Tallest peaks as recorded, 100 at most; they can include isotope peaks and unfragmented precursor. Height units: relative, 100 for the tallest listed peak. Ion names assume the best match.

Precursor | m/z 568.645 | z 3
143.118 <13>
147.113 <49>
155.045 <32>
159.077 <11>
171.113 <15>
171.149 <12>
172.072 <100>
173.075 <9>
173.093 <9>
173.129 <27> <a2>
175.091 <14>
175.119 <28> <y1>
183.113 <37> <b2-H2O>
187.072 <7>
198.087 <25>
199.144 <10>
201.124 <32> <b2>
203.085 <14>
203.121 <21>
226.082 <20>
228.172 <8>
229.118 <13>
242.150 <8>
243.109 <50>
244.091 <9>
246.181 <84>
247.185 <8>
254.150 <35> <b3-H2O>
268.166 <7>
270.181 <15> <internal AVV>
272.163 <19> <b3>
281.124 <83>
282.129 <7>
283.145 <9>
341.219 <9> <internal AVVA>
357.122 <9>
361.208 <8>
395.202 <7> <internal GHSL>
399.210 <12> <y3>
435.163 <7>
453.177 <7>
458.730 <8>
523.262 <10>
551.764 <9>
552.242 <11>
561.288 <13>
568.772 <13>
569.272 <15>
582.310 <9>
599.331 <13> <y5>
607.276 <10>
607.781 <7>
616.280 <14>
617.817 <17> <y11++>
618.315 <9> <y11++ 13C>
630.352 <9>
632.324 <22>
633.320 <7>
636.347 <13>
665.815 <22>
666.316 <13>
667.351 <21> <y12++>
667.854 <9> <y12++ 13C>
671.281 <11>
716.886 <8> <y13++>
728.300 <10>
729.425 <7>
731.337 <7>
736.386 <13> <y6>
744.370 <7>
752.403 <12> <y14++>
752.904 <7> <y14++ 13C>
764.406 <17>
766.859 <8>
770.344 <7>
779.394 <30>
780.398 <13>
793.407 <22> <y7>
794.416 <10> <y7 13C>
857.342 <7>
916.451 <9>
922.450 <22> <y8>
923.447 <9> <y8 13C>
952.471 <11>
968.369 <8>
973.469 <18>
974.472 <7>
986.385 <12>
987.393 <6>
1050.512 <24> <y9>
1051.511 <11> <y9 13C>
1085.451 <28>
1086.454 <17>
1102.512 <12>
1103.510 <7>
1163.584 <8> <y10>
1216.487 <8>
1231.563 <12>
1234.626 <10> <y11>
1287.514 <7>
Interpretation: VTAVVALQEGHSLSHR (confidence 0.99)
Mods: none; Formula: C73H122N24O23; Theoretical neutral mass: 1702.9115 Da; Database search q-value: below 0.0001; Taxon: Rattus norvegicus
Probable co-eluting peptide: GNAMVEEGHFAAEDVK (3+, m/z 568.60): y1 147.113, b2 172.072, b3 243.109, y2 246.181, y3 361.208, y5 561.288, y6 632.324, y7 779.394, y8 916.451, y9 973.469, y10 1102.512, y11 1231.563

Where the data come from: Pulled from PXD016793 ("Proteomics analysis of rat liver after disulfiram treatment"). The sample comes from Rattus norvegicus. Sample conditions: strain: Sprague-Dawley; material: liver; treatment: none (standard diet alone); dose: 0 mg/kg body weight; medium: standard diet; time: 12 weeks. Proteins were subjected to digestion with trypsin. The spectra come from Q Exactive, and fragmentation was by HCD.